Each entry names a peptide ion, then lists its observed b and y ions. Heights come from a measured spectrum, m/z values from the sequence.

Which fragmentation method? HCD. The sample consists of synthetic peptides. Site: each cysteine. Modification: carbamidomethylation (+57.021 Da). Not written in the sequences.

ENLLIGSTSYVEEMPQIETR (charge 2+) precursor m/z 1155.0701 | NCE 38
-----
175.12   19 y1
244.09   100 b2
276.17   33 y2
357.18   98 b3
405.21   14 y3
470.26   17 b4
518.29   8 y4
646.35   2 y5
743.40   72 y6
874.45   36 y7
1003.49   24 y8
1132.53   25 y9
1231.60   25 y10
1394.66   14 y11
1481.69   11 y12
1582.74   5 y13
1726.80   16 y15
-----

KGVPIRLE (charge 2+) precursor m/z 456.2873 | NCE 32
-----
186.12   5 b2
285.19   13 b3
314.19   6 y5 2+
326.22   1 b6 2+
417.25   2 y3
530.33   3 y4
627.38   100 y5
726.45   10 y6
783.47   50 y7
-----

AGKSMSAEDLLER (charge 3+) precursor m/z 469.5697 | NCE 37
-----
129.07   2 b2
175.12   73 y1
209.13   2 y3 2+
257.16   7 b3
304.16   45 y2
344.19   12 b4
417.25   100 y3
475.23   10 b5
530.33   63 y4
562.27   17 b6
633.30   19 b7
645.36   72 y5
762.35   3 b8
774.40   24 y6
845.44   7 y7
877.37   14 b9
932.47   3 y8
-----

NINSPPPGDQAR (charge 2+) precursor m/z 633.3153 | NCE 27
-----
175.12   1 y1
228.13   35 b2
322.16   1 y6 2+
342.18   12 b3
370.69   6 y7 2+
374.21   4 y3
419.21   71 y8 2+
429.21   20 b4
462.73   3 y9 2+
519.75   3 y10 2+
526.26   2 b5
643.32   10 y6
740.37   32 y7
837.42   100 y8
924.45   30 y9
1020.47   3 b10
1038.50   48 y10
-----

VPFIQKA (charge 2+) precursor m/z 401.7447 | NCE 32
-----
197.13   32 b2
218.15   39 y2
344.20   7 b3
346.21   23 y3
352.21   100 y6 2+
357.22   10 b6 2+
457.28   2 b4
459.29   36 y4
606.36   54 y5
703.41   25 y6
-----

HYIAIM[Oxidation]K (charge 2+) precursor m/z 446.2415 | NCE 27
-----
147.11   31 y1
294.15   47 y2
299.67   3 b5 2+
301.13   100 b2
373.19   7 b6 2+
407.23   15 y3
478.27   25 y4
485.25   67 b4
591.35   74 y5
598.33   84 b5
745.37   20 b6
754.42   67 y6
-----

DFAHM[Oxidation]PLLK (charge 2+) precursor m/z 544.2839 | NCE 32
-----
147.11   95 y1
260.20   52 y2
263.10   100 b2
309.62   6 b5 2+
334.14   9 b3
358.15   4 b6 2+
373.28   6 y3
377.72   78 y6 2+
413.24   77 y7 2+
414.69   6 b7 2+
470.33   92 y4
471.20   51 b4
486.77   32 y8 2+
617.37   55 y5
618.23   70 b5
715.29   9 b6
754.43   49 y6
825.47   43 y7
828.37   36 b7
941.45   13 b8
-----

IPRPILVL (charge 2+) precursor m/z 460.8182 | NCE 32
-----
132.10   21 y1
231.17   12 y2
289.19   6 b5 2+
345.74   3 b6 2+
367.25   5 b3
464.30   2 b4
577.38   40 b5
690.47   100 b6
710.49   2 y6
789.53   25 b7
807.55   14 y7
-----

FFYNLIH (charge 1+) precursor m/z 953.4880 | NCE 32
-----
156.08   100 y1
269.16   48 y2
295.14   52 b2
458.21   24 b3
572.25   60 b4
685.33   55 b5
-----

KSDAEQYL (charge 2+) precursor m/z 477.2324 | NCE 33
-----
132.10   100 y1
216.13   7 b2
266.12   3 b5 2+
295.17   57 y2
331.16   13 b3
402.20   40 b4
531.24   63 b5
659.30   100 b6
822.36   27 b7
-----